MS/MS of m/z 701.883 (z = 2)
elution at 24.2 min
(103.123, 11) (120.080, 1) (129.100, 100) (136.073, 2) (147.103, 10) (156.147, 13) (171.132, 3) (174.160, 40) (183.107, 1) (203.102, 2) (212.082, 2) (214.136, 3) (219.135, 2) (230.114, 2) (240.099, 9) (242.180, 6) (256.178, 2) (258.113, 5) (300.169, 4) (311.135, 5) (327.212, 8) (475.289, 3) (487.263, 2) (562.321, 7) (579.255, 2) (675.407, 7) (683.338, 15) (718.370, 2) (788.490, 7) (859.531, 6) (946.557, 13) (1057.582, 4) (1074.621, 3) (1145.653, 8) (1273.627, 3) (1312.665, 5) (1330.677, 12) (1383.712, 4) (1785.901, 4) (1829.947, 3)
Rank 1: EQAQSALLSSQLK
Reliability: high
Modified residues: none | Formula: C59H103N17O22 | Calculated monoisotopic mass: 1401.7464 Da | Matched intensity: 23% | Bonds covered: 8 of 12 | Residues whose order the peaks leave open: E1-Q2, S10-K13
Fragment assignments:
(103.123, 11)[unknown] (120.080, 1)[unknown] (129.100, 100)[unknown] (136.073, 2)[unknown] (147.103, 10)[unknown] (156.147, 13)[unknown] (171.132, 3)[unknown] (174.160, 40)[unknown] (183.107, 1)[unknown] (203.102, 2)[unknown] (212.082, 2)[unknown] (214.136, 3)[unknown] (219.135, 2)[unknown] (230.114, 2)[a2] (240.099, 9)[b2-H2O] (242.180, 6)[unknown] (256.178, 2)[unknown] (258.113, 5)[b2] (300.169, 4)[unknown] (311.135, 5)[b3-H2O] (327.212, 8)[unknown] (475.289, 3)[y4] (487.263, 2)[unknown] (562.321, 7)[y5] (579.255, 2)[unknown] (675.407, 7)[y6] (683.338, 15)[unknown] (718.370, 2)[unknown] (788.490, 7)[y7] (859.531, 6)[y8] (946.557, 13)[y9] (1057.582, 4)[y10-NH3] (1074.621, 3)[y10] (1145.653, 8)[y11] (1273.627, 3)[unknown] (1312.665, 5)[unknown] (1330.677, 12)[unknown] (1383.712, 4)[unknown] (1785.901, 4)[unknown] (1829.947, 3)[unknown]

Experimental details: The protein sample was treated with trypsin for digestion.